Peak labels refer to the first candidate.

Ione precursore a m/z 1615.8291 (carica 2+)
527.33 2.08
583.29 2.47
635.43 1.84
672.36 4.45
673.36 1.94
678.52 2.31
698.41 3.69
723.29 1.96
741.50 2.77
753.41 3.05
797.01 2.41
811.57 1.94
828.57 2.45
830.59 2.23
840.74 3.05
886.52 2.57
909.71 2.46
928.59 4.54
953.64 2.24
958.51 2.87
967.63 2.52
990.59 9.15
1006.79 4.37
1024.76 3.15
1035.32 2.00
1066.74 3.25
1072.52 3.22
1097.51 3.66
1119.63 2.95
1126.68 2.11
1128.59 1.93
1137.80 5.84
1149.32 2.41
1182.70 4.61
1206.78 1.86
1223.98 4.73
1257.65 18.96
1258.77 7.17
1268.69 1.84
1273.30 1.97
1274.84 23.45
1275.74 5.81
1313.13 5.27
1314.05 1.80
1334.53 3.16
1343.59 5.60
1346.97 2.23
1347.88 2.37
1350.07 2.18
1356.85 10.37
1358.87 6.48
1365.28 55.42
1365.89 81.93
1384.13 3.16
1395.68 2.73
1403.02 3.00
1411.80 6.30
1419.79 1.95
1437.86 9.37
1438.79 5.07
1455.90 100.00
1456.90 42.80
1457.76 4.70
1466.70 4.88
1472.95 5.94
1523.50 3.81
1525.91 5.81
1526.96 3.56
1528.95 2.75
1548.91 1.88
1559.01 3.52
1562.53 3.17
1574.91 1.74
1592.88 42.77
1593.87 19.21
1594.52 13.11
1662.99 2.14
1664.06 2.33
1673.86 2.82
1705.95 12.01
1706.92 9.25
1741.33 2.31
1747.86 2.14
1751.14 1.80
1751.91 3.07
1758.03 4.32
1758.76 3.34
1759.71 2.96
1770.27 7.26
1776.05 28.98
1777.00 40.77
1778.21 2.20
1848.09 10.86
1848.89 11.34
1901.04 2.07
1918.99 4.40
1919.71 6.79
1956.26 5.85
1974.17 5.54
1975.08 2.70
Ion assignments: y6 at 672.36, y6 M+1 at 673.36, y8 at 830.59, b9 at 886.52, y9 at 990.59, y22^2 at 1137.80, y12 at 1257.65, y12 M+1 at 1258.77, y13 at 1358.87, y27^2 at 1365.28, y14-18 or b15-17 at 1437.86, y14 at 1455.90, y14 M+1 at 1456.90, b16 at 1525.91, b16 M+1 at 1526.96, y15-18 at 1574.91, y15 at 1592.88, y15 M+1 at 1593.87, y16 at 1705.95, y16 M+1 at 1706.92, b18-18 at 1758.03, b18 at 1776.05, y17 at 1777.00, y18 at 1848.09, y19-18 at 1901.04, y19 at 1918.99, b20 at 1974.17, b20 M+1 at 1975.08
Best match: GELSDPSVTALELAAALHPTPAVC[Carbamidomethyl]GTPTDLAR [very high]
PTMs: carbamidomethylation on C24
Calculated mass: 3229.6289 Da
Cleavages seen: 14 of 31
From protein: Isochorismate synthase DhbC (dhbC, P45744)
Position in protein: 287-318
Precursor neutral mass: 3229.644 Da
Stretches of unproven order: G1-D5, P6-T9, L11-L13, P21-V23, G25-T26, P27-R32

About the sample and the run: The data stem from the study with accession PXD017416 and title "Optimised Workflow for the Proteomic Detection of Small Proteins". Sampled organism(s): Bacillus subtilis subsp. subtilis str. 168. The sample: strain: 168 trp+; material: cells; extract: trypsin digest; method: LTQ Orbitrap Elite, CID. Cleaved with trypsin. Precursors were fragmented using CID. Fragment masses are of low resolution, good to about 0.5 m/z.